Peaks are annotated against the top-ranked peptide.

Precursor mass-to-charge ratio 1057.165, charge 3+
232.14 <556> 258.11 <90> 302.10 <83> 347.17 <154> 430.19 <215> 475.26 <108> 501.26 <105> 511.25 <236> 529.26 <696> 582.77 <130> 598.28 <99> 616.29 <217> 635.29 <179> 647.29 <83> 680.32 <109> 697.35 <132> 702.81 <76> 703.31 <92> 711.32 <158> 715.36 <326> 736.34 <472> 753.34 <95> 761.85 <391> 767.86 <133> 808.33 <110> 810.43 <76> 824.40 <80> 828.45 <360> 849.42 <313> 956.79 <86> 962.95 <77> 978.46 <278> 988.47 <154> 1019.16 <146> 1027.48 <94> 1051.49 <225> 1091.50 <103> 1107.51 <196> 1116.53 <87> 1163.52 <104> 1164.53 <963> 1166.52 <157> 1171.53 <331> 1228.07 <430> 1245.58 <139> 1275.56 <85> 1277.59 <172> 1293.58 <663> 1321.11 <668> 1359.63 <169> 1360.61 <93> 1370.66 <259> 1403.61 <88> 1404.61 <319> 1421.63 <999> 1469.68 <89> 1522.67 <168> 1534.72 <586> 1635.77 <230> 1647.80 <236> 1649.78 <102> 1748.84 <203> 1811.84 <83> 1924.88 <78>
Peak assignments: y2 at 232.14; int. QE at 258.11; b3 at 302.10; y3 at 347.17; b4 at 430.19; y4 at 475.26; a5 at 501.26; b5-H2O at 511.25; b5 at 529.26; y10 2+ at 582.77; b6-H2O at 598.28; b6 at 616.29; y5 at 635.29; y11 2+ at 647.29; b12 2+ at 680.32; b7-H2O at 697.35; y12-NH3 2+ at 702.81; y12-NH3 2+ iso1 at 703.31; y12 2+ at 711.32; b7 at 715.36; y6 at 736.34; b13-NH3 2+ at 753.34; b13 2+ at 761.85; y13 2+ at 767.86; b8-H2O at 810.43; y14 2+ at 824.40; b8 at 828.45; y7 at 849.42; y24 3+ at 956.79; y16 2+ at 962.95; y8 at 978.46; b9 at 988.47; y17 2+ at 1027.48; p-NH3 3+ at 1051.49; y18 2+ at 1091.50; y9 at 1107.51; b10 at 1116.53; y10 at 1164.53; y19 2+ at 1171.53; y20 2+ at 1228.07; b11 at 1245.58; y11-H2O at 1275.56; y21 2+ at 1277.59; y11 at 1293.58; y22 2+ at 1321.11; b12 at 1359.63; y23 2+ at 1370.66; y12-H2O at 1403.61; y12-NH3 at 1404.61; y12 at 1421.63; b25 2+ at 1469.68; b13 at 1522.67; y13 at 1534.72; b14 at 1635.77; y14 at 1647.80; b15 at 1748.84; y16 at 1924.88
Peptide: DGEKVSVLC(+57.02)QENYLIQEGEEITC(+57.02)KDGR
Match probability: 0.99
Next best: none
Calculated monoisotopic mass: 3168.4703 Da | Matched intensity: 95% | Cleavages seen: 23 of 26 | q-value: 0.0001 | Protein match: Complement factor H (CFH, P08603) | Location: 831-857 | Organism: Homo sapiens | Measured neutral mass: 3168.473 Da

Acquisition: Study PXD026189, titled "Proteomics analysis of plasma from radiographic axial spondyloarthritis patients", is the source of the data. The sample is from Homo sapiens. Recorded for this sample: material: depleted plasma; treatment: adalimumab; clinical group: axial spondyloarthritis, non-responder. Digested with trypsin. The measurements were made on Q Exactive HF.